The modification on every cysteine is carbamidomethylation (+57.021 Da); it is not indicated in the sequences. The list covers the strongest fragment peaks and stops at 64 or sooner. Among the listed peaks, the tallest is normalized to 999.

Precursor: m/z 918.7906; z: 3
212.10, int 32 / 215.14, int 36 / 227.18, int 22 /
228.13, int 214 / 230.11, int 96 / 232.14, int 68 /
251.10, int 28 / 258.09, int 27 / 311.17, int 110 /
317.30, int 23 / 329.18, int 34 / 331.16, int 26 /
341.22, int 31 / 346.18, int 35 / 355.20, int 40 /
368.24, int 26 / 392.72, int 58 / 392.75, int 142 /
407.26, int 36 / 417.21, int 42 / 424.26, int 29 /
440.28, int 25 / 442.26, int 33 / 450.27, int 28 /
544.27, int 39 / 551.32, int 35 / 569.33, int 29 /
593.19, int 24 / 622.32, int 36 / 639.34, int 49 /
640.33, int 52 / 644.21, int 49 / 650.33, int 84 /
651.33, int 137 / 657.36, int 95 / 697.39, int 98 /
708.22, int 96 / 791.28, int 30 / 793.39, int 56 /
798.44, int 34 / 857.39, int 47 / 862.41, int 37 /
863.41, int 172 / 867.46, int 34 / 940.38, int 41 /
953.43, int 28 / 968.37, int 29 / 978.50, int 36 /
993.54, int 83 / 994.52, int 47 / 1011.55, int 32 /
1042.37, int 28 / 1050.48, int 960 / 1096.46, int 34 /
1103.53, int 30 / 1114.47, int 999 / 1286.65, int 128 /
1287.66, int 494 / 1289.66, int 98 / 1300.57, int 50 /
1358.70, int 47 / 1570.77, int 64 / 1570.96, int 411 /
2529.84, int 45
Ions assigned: 407.26: y3+ +FLK, 857.39: y7+, 1114.47: y9+ +PC, 1300.57: y11+ +SV, 228.13: b2+ +IN, 341.22: b3+ +L, 442.26: b4+ +T, 657.36: b6+ +NT, 1011.55: b10+, 793.39: y7-CH4SO+, 953.43: y8-CH4SO+, 1050.48: y9-CH4SO+, 1096.46: y9-H2O+, 863.41: y15-H2O++, 424.26: b4-H2O+, 639.34: b6-H2O+, 640.33: b6-NH3+, 993.54: b10-H2O+, 994.52: b10-NH3+, 311.17: internal-NLT-H2O, 329.18: internal-NLT, 331.16: internal-TQT, 355.20: internal-PGSL, 569.33: internal-PGSLIT, 593.19: internal-PCGMM[Oxidation], 708.22: internal-PCGMM[Oxidation]D
Proposed sequence: INLTNTPGSLITQTSVPCGMM[Oxidation]DFLK (confidence 0.50); INLTNTPGSLITQTSVPCGM[Oxidation]MDFLK (confidence 0.40)
Too few site-determining ions to place the modification firmly.
From protein: Putative heat shock protein (G4V8X9)

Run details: Sample source (organism): Schistosoma mansoni. Proteins were cut into peptides with trypsin.